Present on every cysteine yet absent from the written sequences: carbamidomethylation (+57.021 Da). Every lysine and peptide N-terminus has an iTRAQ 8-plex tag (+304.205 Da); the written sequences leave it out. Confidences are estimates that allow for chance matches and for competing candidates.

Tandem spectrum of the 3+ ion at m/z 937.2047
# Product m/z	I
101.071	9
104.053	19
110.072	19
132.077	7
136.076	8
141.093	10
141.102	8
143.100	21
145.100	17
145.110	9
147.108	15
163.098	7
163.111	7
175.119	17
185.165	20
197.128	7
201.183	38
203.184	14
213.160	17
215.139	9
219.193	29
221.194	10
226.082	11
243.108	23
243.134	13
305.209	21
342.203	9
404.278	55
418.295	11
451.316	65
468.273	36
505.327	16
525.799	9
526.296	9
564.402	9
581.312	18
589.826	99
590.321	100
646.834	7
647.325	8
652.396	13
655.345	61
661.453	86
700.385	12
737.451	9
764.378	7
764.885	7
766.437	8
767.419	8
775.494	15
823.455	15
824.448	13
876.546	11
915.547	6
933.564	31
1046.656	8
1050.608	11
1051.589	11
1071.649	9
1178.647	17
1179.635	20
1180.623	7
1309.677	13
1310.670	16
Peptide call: VTFNGLNQMIVIELGTNPLK
Estimated confidence: 99%
PTMs: only the fixed ones | Precursor error: -3.9 ppm | Bond coverage: 14 of 19 | Source protein: Decorin (DCN, P07585) | Protein's organism: Homo sapiens | Neutral mass: 2808.592 Da | Residues the ladder does not order: L6-Q8, I10-E13
Ions assigned:
- y3, 661.45
- y1, 451.32
- b1, 404.28
- y6, 933.56
- cleaved tag, 305.21
- immonium M, 104.05
- b8, 1178.65
- b2, 505.33
- b9 isotope, 1310.67
- b5, 823.46
- y4, 775.49
- b3, 652.40
- b9, 1309.68
- y5, 876.55
- immonium Q, 101.07
- y2, 564.40
- VIE internal, 342.20
- y7, 1046.66
- b4, 766.44
- y6-H2O, 915.55

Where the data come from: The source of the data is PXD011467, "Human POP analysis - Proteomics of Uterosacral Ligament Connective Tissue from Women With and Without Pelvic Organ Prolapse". Sample organism: Homo sapiens. Recorded for this sample: material: uterosacral ligament connective tissue. Digestion of the proteins employed trypsin. The measurements were made on Q Exactive.